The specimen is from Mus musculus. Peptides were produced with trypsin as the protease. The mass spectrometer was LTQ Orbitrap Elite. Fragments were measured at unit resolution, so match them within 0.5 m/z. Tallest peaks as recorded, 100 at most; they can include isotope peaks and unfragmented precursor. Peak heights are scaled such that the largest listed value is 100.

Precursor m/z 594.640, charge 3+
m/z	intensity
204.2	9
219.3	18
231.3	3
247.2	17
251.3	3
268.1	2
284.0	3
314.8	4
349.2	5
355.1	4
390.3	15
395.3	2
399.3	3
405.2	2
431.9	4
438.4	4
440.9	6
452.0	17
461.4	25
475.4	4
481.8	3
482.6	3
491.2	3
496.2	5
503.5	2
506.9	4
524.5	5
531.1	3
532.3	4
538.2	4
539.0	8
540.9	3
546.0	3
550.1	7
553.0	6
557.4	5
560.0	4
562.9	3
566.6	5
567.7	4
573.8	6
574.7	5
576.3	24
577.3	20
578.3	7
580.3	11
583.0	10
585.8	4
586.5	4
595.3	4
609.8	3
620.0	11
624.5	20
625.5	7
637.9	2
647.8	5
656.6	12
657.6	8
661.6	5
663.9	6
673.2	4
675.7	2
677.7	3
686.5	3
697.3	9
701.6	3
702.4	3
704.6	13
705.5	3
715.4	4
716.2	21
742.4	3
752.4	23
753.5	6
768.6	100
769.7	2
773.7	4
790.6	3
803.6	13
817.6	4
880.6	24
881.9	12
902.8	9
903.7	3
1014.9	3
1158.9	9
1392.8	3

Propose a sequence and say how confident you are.
VFPLSC(+57.02)VVQQYAWGK
Confidence in the match: 0.99

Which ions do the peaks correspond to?
204.2 y2; 219.3 a2; 247.2 b2; 390.3 y3; 440.9 y7++; 452.0 b8++; 461.4 y4; 620.0 y10++; 624.5 y5; 625.5 y5 M+1; 661.6 b11++; 686.5 b6-H2O; 697.3 b12++; 704.6 b6; 705.5 b6 M+1; 752.4 y6; 753.5 y6 M+1; 768.6 y13++; 803.6 b7; 880.6 y7; 902.8 b8; 903.7 b8 M+1; 1158.9 b10; 1392.8 b12

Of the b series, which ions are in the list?
b2, b6, b7, b8, b10, b11 and b12.

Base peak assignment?
It is y13++ at m/z 768.6: the last 13 residues (PLSCVVQQYAWGK), charge 2+.